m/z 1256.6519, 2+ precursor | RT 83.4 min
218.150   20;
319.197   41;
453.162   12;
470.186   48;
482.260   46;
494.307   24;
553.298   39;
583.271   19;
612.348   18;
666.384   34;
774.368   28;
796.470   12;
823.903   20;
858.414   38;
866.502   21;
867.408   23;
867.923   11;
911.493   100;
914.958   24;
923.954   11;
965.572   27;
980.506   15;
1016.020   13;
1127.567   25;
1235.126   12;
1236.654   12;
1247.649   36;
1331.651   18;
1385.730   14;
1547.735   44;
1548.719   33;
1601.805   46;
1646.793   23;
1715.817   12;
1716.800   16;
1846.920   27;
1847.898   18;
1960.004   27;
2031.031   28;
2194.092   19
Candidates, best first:
#1 VGAIRDALDSEGFTDVSILAYTAK (confidence 99%)
Modified residues: none | Calculated monoisotopic mass: 2511.2857 Da | Precursor error: +1.4 ppm | Bonds covered: 13 of 23 | Protein: Delta-aminolevulinic acid dehydratase (ALAD, D8LEC7) | Species: Ectocarpus siliculosus | Precursor neutral mass: 2511.289 Da | Order taken from the database: V1-D6, A7-L8, S10-E11, G12-F13, T14-D15, A23-K24
Fragment assignments:
911.493  b9
482.260  y4
1601.805  y15
1547.735  b15
319.197  y3
553.298  y5
858.414  b17-H2O++
1247.649  p-H2O++
666.384  y6
2031.031  b20
774.368  b15++
965.572  y9
1846.920  b18
1960.004  b19
1127.567  b11
914.958  b18-H2O++
1646.793  b16
867.408  b17++
866.502  y8
218.150  y2
823.903  b16++
2194.092  b21
1331.651  b13
612.348  b6
980.506  b19++
1385.730  y13
1016.020  b20++
796.470  b8
1715.817  b17-H2O
923.954  b18++

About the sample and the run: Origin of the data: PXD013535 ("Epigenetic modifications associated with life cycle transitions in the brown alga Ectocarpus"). The sample under study is from Ectocarpus siliculosus. Recorded for this sample: strain: Ec32; material: histones from isolated nuclei; extract: acid-extracted histones, SDS-PAGE gel band, protease digest. Protein digestion was performed with trypsin. The instrument was Q Exactive HF-X, and the fragmentation method was HCD.